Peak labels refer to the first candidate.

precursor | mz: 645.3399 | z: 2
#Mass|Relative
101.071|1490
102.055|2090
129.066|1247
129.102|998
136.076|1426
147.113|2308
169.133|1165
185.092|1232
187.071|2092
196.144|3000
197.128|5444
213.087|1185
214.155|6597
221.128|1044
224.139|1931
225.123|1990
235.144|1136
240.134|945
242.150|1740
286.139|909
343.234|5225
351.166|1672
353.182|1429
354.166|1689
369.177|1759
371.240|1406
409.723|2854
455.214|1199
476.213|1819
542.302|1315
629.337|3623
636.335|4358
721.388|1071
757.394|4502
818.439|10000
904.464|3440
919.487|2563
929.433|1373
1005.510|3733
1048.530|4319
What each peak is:
y7 818.439
a2 214.155
int PV 197.128
y3 343.234
prec-18^2 636.335
y9 1048.530
y7^2 409.723
y8 919.487
y1 147.113
imm(E) 102.055
b2-17 225.123
b2-18 224.139
int PSYQ 476.213
b2 242.150
b3-17 354.166
a1 101.071
b3-18 353.182
imm(Y) 136.076
b8-18 929.433
int PS 185.092
b4-17 455.214
int PV-28 169.133
y6 721.388
y1-18 129.102
Proposed peptide: QIETPSYQPVK
Confidence: very strong, 99%
Modifications: none
Calculated mass: 1288.6663 Da
Precursor mass error: -0.8 ppm
Intensity explained: 67%
Backbone bonds with an ion: 6 of 10
Protein match: Acetolactate synthase (Pden_2169, A1B417)
Species: Paracoccus denitrificans
Observed mass: 1288.665 Da
Order not shown by the fragments: Q1-I2, S6-Q8, P9-V10
Probable co-eluting peptide: EGVTFQSGNPVR [z=2] - b2 187.071, b3 286.139, y3 371.240, y5 542.302, y6 629.337, y7 757.394, y8 904.464, y9 1005.510

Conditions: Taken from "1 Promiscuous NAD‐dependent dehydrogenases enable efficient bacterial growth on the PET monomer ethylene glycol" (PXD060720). The sample was prepared from Paracoccus denitrificans SD1. Sample conditions: material: cells. Proteolysis was carried out with trypsin. Spectra from Orbitrap Exploris 480, fragmentation method HCD.